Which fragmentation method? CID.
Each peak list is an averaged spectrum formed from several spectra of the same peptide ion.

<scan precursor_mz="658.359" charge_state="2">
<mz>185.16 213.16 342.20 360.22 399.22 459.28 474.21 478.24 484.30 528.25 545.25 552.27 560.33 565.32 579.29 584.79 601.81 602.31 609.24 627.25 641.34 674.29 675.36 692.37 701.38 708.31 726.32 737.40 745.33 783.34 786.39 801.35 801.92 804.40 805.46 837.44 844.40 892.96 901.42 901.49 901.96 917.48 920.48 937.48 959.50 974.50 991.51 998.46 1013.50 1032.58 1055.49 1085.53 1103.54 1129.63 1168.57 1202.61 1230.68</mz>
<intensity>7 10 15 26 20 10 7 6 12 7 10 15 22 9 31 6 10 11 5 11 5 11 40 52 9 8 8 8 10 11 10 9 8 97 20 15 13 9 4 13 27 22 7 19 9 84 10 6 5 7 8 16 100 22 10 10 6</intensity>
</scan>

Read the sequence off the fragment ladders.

For precursor m/z 658.359 and charge 2+: neutral mass 1314.703 Da.

y ladder from the C-terminus, baseline water + proton = 19.018:
y(n) 360.22: +341.20 = unidentified residues
y(n) 459.28: +99.06 = V
y(n) 560.33: +101.05 = T
y(n) 675.36: +115.03 = D
y(n) 804.40: +129.04 = E
y(n) 917.48: +113.08 = L/I
y(n) 974.50: +57.02 = G
y(n) 1103.54: +129.04 = E
y(n) 1202.61: +99.07 = V
Delta (MH+ - last y): 113.10 = L/I

b ions read from the N-terminal end; the starting point is a proton (1.007):
b2 213.16: +212.15 = possibly L/I + V
b3 342.20: +129.04 = E
b4 399.22: +57.02 = G
b6 641.34: +242.12 = possibly E + L/I, or K + N, or N + Q
b(n) 1013.50: +372.16 = tentatively W + W
From the last b ion to the whole peptide (MH+ - H2O): 284.20 = possibly K + R

From b 1013.50, y 360.22 and the neutral mass: 57.00 = G

That gives LVEGLEDTVG{284.20}; these steps do not settle the rest. I and L are not distinguished.

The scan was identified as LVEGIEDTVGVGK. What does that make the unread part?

- VGK: calculated 284.185, observed 284.20
Its calculated mass is 1314.703 Da, and the precursor gives 1314.703.

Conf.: 0.99
Ions assigned: 360.22 (y4) | 459.28 (y5) | 560.33 (y6) | 675.36 (y7) | 804.40 (y8) | 917.48 (y9) | 974.50 (y10) | 1103.54 (y11) | 552.27 (y11^2) | 1202.61 (y12) | 601.81 (y12^2) | 213.16 (b2) | 342.20 (b3) | 399.22 (b4) | 641.34 (b6) | 1013.50 (b10) | 786.39 (y8-18) | 1085.53 (y11-18) | 185.16 (a2) | 602.31 (y12^2 13C)